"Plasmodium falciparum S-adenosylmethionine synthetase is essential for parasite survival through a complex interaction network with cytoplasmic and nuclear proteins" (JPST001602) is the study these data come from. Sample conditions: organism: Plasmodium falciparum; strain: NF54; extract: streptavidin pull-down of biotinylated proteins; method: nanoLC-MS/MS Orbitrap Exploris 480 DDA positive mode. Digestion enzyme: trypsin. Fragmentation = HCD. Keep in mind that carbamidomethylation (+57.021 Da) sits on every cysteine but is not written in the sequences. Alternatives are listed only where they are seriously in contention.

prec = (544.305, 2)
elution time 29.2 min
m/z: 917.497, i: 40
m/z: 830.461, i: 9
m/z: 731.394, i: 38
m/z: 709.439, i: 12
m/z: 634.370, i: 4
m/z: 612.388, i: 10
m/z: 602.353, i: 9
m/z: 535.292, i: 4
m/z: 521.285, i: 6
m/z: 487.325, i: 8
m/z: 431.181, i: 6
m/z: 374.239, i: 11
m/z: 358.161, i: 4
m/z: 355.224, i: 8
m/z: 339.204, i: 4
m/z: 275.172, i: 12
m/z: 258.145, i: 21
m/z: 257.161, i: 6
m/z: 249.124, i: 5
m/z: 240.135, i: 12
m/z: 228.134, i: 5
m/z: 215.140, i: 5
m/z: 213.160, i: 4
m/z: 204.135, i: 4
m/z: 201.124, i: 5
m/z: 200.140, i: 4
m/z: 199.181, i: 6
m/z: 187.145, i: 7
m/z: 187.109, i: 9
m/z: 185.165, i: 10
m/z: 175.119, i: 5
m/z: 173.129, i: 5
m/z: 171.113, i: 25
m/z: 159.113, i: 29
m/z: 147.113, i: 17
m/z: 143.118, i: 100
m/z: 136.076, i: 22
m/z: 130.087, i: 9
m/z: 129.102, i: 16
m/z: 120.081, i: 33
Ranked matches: {"GISVEDLVQK": "confident, 99%"}
Precursor neutral mass: 1086.595 Da | Residues the ladder does not order: G1-I2
Peak assignments: a2 (143.118), y8 (917.497), y6 (731.394), internal SV-CO (159.113), b2 (171.113), b3 (258.145), y1 (147.113), y1-H2O (129.102), b3-H2O (240.135), y2 (275.172), y3 (374.239), internal LV-CO (185.165), y5 (602.353), internal SV (187.109), y1-NH3 (130.087), y7 (830.461), y4 (487.325), y2-H2O (257.161), internal IS (201.124), internal IS-CO (173.129), internal VQ (228.134), internal EDL (358.161), internal VQ-CO (200.140), internal LV (213.160), b4-H2O (339.204)